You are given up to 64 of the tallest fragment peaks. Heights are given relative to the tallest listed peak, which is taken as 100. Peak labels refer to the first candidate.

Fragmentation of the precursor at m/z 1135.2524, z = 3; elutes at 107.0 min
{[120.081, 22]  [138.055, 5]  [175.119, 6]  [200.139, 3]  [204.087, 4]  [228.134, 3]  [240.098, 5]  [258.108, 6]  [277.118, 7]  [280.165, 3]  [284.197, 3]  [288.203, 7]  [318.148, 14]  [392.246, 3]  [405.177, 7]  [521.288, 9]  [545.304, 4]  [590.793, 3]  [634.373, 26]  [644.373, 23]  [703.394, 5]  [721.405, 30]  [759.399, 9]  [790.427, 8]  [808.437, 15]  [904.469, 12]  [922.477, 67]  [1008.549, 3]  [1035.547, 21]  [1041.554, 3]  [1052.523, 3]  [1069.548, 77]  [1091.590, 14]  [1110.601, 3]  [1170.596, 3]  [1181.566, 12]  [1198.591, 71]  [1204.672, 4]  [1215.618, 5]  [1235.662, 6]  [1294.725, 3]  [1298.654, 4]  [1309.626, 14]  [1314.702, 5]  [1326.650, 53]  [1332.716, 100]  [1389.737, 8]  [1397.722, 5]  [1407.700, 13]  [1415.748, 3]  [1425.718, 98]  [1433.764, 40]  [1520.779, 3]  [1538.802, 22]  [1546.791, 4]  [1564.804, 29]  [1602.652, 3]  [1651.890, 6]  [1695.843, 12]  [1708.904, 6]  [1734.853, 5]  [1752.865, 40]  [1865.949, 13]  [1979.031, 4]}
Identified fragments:
- 175.119: y1 +R
- 288.203: y2 +L
- 545.304: y4 +QE
- 644.373: y5 +V
- 759.399: y6 +D
- 1035.547: y8 +LY
- 1235.662: y10 +TV
- 1332.716: y11 +P
- 1433.764: y12 +T
- 1564.804: y13 +M
- 1695.843: y14 +M
- 1752.865: y15 +G
- 1865.949: y16 +L
- 1979.031: y17 +I
- 1298.654: y22++
- 392.246: b1 +[TMTpro]-S
- 521.288: b2 +E
- 634.373: b3 +L
- 721.405: b4 +S
- 808.437: b5 +S
- 922.477: b6 +N
- 1069.548: b7 +F
- 1198.591: b8 +E
- 1326.650: b9 +Q
- 1425.718: b10 +V
- 1538.802: b11 +I
- 1651.890: b12 +L
- 1708.904: b13 +G
- 1314.702: y11-H2O
- 1415.748: y12-H2O
- 1546.791: y13-H2O
- 1734.853: y15-H2O
- 703.394: b4-H2O
- 790.427: b5-H2O
- 904.469: b6-H2O
- 1052.523: b7-NH3
- 1181.566: b8-NH3
- 1309.626: b9-NH3
- 1407.700: b10-H2O
- 1520.779: b11-H2O
- 1041.554: a7
- 1170.596: a8
- 1397.722: a10
- 200.139: int QV-CO
- 228.134: int QV
- 240.098: int EQ-H2O
- 258.108: int EQ
- 277.118: int FE
- 284.197: int ILG
- 405.177: int FEQ
- 120.081: imm. F
Best candidate: [TMTpro]-SELSSNFEQVILGMMTPTVLYDVQELR 99%
Mods: a TMTpro tag on the N-terminus
Chemical formula: C144[13C]7H244N34[15N]2O48S2
Share of listed intensity explained: 93%
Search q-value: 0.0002
Taxon: Rattus norvegicus

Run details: Origin (species): Rattus norvegicus. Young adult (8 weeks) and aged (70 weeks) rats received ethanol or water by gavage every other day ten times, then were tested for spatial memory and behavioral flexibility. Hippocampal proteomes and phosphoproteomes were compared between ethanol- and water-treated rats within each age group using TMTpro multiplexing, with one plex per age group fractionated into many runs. Sample details: material: hippocampus; time: aged (70 weeks old at start); tmt mix: ethanol gavage and water gavage rats; fraction: 12. Proteolysis: trypsin. The data come from Q Exactive HF.